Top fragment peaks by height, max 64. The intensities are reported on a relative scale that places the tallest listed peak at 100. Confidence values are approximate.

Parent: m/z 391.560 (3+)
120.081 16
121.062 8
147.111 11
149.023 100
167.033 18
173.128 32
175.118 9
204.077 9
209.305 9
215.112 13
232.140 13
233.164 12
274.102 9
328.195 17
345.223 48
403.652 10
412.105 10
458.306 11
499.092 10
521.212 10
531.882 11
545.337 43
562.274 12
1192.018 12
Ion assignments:
y1 175.118
y2 232.140
y3 345.223
y4 458.306
y5 545.337
y2-NH3 215.112
y3-NH3 328.195
SDA internal 274.102
Ranking: {"QLSDAISIIGR": 0.99}
PTMs: none
Chemical formula: C50H89N15O17
Monoisotopic mass: 1171.6561 Da
Cleavages seen: 5 of 10
Taxon: Homo sapiens
Residues the ladder does not order: Q1-I6

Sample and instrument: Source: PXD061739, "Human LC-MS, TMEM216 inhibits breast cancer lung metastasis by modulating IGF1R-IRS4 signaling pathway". This sample is of Homo sapiens origin. Experimental condition: strain: 293FT; material: cells; genotype: Flag-TMEM216 expression; treatment: Flag pull-down, bait TMEM216; extract: anti-Flag affinity eluate, SDS-PAGE gel band. The sample was digested using trypsin. Acquired on Q Exactive with HCD.